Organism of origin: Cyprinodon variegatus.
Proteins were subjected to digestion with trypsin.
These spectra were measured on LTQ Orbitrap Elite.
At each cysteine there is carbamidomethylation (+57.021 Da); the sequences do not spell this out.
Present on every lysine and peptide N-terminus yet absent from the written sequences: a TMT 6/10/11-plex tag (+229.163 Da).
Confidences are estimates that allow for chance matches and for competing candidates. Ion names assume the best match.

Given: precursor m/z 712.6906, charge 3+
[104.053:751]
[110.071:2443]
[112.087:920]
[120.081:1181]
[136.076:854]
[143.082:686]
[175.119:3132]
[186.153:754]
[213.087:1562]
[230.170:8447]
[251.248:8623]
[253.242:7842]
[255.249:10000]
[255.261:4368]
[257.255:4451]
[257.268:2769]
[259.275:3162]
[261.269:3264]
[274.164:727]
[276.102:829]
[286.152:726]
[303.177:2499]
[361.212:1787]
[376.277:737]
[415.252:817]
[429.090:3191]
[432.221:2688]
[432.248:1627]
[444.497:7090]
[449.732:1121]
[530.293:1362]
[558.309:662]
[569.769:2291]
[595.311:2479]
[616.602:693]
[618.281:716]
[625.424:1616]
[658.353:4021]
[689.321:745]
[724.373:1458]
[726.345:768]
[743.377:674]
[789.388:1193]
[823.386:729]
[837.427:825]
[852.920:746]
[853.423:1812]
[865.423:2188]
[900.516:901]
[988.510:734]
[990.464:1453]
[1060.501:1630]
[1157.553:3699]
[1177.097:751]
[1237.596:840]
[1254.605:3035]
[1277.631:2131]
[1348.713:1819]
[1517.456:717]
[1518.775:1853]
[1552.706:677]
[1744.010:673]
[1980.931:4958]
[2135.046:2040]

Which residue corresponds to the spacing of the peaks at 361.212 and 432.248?
Here the gap is 71.036, a match for alanine (A) with its residue mass of 71.037.

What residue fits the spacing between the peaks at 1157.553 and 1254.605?
Delta = 97.052; match: proline (P) (residue mass 97.053).

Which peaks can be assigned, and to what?
y1 +R (175.119), y2 +Q (303.177), y3 +E (432.221), y5 +AD (618.281), y6 +A (689.321), y11 (1060.501), y12 +P (1157.553), y13 +P (1254.605), b1 +M (361.212), b2 +A (432.248), b3 +Y (595.311), b4 +M (726.345), b10 (1277.631), b12++ +VA (724.373), b13 +A (1518.775), b15++ +AD (852.920), y2-NH3 (286.152), b5-NH3 (865.423), imm M (104.053), imm R-NH3 (112.087), imm Y (136.076), cleaved tag (230.170)

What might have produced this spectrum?
MAYMRPPGGSVAAADEQR 0.99

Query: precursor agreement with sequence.
The calculated value is m/z 712.6891, and the resulting error is +2.1 ppm.